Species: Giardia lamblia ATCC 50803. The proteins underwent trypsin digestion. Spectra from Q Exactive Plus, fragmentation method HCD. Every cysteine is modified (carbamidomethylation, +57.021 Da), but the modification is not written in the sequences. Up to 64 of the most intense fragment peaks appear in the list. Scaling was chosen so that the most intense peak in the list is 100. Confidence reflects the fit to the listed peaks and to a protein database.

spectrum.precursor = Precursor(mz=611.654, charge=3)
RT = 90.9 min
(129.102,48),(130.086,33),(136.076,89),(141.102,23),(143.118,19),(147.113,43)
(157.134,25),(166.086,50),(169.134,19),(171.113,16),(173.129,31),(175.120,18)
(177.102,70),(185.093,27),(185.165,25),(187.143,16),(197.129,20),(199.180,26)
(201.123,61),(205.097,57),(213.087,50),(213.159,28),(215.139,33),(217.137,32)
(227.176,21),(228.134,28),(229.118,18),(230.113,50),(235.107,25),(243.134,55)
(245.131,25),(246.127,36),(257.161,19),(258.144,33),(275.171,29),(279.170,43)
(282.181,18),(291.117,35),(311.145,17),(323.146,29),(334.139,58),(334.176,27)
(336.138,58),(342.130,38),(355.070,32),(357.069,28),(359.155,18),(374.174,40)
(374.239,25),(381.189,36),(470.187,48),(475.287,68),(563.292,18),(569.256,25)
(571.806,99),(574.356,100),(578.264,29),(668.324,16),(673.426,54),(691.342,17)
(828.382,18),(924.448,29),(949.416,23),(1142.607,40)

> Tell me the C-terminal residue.
Lysine (K).

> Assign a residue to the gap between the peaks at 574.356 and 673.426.
The separation is 99.070, consistent with valine (V) at residue mass 99.068.

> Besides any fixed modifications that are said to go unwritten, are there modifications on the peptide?
No modification to report.

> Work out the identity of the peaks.
129.102 (y(1)-H2O+), 130.086 (y(1)-NH3+), 147.113 (y(1)+), 177.102 (a(2)+), 205.097 (b(2)+), 257.161 (y(2)-H2O+), 258.144 (y(2)-NH3+), 275.171 (y(2)+), 279.170 (y(5)-NH3++), 336.138 (b(3)+), 342.130 (internal PDE), 374.174 (internal MIE), 374.239 (y(3)+), 470.187 (internal PDEQ), 475.287 (y(4)+), 563.292 (y(10)-NH3++), 569.256 (internal PDEQV), 571.806 (y(10)++), 574.356 (y(5)+), 578.264 (b(5)+), 668.324 (internal PDEQVV), 673.426 (y(6)+), 691.342 (b(6)+), 1142.607 (y(10)+)

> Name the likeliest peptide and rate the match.
GFMIEIPDEQVVTVQK
P(correct): 0.99